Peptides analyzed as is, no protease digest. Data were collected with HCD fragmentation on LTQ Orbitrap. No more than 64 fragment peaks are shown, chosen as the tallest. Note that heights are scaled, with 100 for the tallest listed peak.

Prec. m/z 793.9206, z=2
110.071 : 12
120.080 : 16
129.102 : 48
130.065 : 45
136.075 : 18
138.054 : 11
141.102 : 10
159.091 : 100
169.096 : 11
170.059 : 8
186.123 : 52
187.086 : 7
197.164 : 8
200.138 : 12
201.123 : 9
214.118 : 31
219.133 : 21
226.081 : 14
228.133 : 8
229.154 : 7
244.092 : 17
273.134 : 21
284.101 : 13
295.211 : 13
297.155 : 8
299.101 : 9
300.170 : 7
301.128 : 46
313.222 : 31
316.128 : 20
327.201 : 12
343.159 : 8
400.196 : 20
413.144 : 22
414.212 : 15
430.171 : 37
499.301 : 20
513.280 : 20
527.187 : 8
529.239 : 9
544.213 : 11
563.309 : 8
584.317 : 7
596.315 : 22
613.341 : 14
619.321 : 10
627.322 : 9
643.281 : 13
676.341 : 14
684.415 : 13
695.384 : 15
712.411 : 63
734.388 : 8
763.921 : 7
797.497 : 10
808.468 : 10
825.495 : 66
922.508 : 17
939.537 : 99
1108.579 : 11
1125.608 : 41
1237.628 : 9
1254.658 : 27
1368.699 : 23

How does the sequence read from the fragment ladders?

Charge 2+ and m/z 793.9206 put the neutral mass of the precursor at 1585.827 Da.

Series: b; read from: N-terminus; start: a proton (1.007):
b2 200.138: +199.131 = a gap that may be A + K (this step gives no order)
b3 313.222: +113.084 = L/I
b4 499.301: +186.079 = W
b5 613.341: +114.040 = N
b6 712.411: +99.070 = V
b7 825.495: +113.084 = L/I
b8 939.537: +114.042 = N
b9 1125.608: +186.071 = W
b10 1254.658: +129.050 = E
b11 1368.699: +114.041 = N
Whole peptide (MH+, less water) minus the last b ion: 200.12 = a gap that may be L/I + S, or T + V (this step gives no order)

These singly charged ions give only part of the sequence: [199.131]LWNVLNWEN[200.12]. L stands for leucine or isoleucine, which have the same mass.

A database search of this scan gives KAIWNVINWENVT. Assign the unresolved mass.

- KA: calculated 199.132, observed 199.131
- VT: calculated 200.116, observed 200.12
The whole peptide comes to 1585.825 Da, against 1585.827 measured.

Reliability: 99%
Explained peaks: 219.13 is y2+ +VT | 200.14 is b2+ +KA | 313.22 is b3+ +I | 499.30 is b4+ +W | 613.34 is b5+ +N | 712.41 is b6+ +V | 825.50 is b7+ +I | 939.54 is b8+ +N | 1125.61 is b9+ +W | 563.31 is b9++ | 1254.66 is b10+ +E | 1368.70 is b11+ +N | 734.39 is b12++ +V | 201.12 is y2-H2O+ | 295.21 is b3-H2O+ | 596.32 is b5-NH3+ | 695.38 is b6-NH3+ | 808.47 is b7-NH3+ | 922.51 is b8-NH3+ | 1108.58 is b9-NH3+ | 1237.63 is b10-NH3+ | 619.32 is b10-NH3++ | 676.34 is b11-NH3++ | 684.42 is a6+ | 797.50 is a7+ | 186.12 is int NV-CO | 214.12 is int NV | 226.08 is int EN-H2O | 228.13 is int IN | 244.09 is int EN | 273.13 is int WN-CO | 300.17 is int IW | 301.13 is int WN | 316.13 is int WE | 327.20 is int NVI | 343.16 is int ENV | 400.20 is int WNV | 414.21 is int IWN | 430.17 is int NWE | 513.28 is int IWNV | 529.24 is int WENV | 544.21 is int NWEN | 159.09 is Imm-W